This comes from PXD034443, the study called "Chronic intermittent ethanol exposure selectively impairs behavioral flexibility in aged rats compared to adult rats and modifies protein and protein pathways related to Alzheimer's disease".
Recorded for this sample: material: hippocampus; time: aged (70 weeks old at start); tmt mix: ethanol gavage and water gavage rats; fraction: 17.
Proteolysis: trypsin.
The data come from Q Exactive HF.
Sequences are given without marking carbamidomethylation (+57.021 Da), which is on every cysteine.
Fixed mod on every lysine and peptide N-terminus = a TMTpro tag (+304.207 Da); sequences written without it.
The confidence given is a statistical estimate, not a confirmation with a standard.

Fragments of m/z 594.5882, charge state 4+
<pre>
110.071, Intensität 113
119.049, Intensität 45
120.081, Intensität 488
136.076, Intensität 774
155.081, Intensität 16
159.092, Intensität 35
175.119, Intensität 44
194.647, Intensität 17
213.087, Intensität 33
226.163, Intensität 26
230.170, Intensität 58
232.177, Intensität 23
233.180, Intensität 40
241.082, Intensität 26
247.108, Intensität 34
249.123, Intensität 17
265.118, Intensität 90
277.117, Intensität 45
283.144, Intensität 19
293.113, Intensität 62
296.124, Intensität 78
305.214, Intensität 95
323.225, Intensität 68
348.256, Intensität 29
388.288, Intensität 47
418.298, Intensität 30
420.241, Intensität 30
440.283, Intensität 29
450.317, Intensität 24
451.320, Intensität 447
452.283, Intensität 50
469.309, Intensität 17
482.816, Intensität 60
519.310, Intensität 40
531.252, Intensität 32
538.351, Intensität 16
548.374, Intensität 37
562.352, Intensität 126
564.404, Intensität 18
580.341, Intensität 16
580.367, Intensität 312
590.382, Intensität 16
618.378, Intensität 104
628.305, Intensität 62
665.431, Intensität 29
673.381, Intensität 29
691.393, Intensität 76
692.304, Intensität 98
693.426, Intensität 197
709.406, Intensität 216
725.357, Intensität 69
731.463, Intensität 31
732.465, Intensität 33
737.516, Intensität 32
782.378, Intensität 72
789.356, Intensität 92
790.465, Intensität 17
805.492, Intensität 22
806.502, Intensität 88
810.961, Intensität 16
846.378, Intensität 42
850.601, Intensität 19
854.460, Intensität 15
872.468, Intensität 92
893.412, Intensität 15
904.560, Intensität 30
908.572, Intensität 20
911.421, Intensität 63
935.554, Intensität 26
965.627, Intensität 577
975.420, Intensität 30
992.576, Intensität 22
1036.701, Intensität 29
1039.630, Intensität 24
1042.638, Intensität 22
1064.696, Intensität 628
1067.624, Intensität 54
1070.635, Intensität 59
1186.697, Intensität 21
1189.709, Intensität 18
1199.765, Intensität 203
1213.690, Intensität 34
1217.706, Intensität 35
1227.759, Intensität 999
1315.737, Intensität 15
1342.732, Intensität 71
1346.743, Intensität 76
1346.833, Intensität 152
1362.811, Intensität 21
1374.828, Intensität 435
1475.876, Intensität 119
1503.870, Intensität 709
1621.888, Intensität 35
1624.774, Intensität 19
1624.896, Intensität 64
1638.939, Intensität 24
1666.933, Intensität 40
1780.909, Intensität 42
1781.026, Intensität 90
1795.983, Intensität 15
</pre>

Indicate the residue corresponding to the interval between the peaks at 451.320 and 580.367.
Measured gap 129.047 versus residue mass 129.043: a match to glutamate (E).

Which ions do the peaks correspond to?
451.320 y1 +K, 226.163 y1++, 580.367 y2 +E, 709.406 y3 +E, 872.468 y4 +Y, 737.516 b1 +K, 850.601 b2 +L, 965.627 b3 +D, 1064.696 b4 +V, 1227.759 b5 +Y, 1374.828 b6 +F, 1503.870 b7 +E, 1666.933 b8 +Y, 1795.983 b9 +E, 562.352 y2-H2O, 691.393 y3-H2O, 854.460 y4-H2O, 1036.701 a4, 1199.765 a5, 1346.833 a6, 1475.876 a7, 1638.939 a8, 249.123 int(FE-CO), 265.118 int(EY-CO), 277.117 int(FE), 293.113 int(EY), 120.081 immonium F, 136.076 immonium Y, 305.214 whole tag

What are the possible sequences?
KLDVYFEYEEK
P(correct): 99%
Probable second peptide in the scan: FQLLEGPPESM[Oxidation]GR, charge 3, m/z 594.31; its peaks: 175.119 y1, 580.341 b2, 692.304 y6, 693.426 b3, 789.356 y7, 846.378 y8, 935.554 b5, 975.420 y9, 992.576 b6